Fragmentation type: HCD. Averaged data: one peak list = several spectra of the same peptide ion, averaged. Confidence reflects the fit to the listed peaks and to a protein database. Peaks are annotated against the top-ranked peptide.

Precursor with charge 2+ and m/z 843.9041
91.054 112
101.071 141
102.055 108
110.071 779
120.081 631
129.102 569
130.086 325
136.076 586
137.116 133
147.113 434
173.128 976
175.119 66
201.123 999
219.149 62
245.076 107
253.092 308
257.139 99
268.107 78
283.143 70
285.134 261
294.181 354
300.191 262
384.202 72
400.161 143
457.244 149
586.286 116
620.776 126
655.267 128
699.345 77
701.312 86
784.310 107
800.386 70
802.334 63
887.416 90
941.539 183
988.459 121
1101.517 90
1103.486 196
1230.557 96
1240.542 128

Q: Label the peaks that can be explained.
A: 102.06 immonium E, 110.07 immonium H, 120.08 immonium F, 129.10 y1-H2O, 130.09 y1-NH3, 136.08 immonium Y, 147.11 y1, 173.13 a2, 201.12 b2, 245.08 internal-DE, 253.09 internal-HD, 257.14 internal-FH-CO, 285.13 internal-FH, 294.18 y2, 300.19 b3, 384.20 internal-VFH, 400.16 internal-FHD, 457.24 y3, 586.29 y4, 620.78 y10^2, 699.35 b6, 701.31 y5, 800.39 b7, 887.42 b8, 988.46 y8, 1101.52 b10, 1103.49 y9, 1230.56 b11, 1240.54 y10

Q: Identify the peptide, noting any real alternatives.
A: TVVFHDTSVDEYFK 0.99

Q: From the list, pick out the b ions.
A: b2, b3, b6, b7, b8, b10 and b11.

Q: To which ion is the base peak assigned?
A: Peak at m/z 201.123, assigned b2: the first 2 residues (TV), charge 1+.

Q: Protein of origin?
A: Large ribosomal subunit protein bL31B (ykgM, P0A7N1), residues 11 to 24.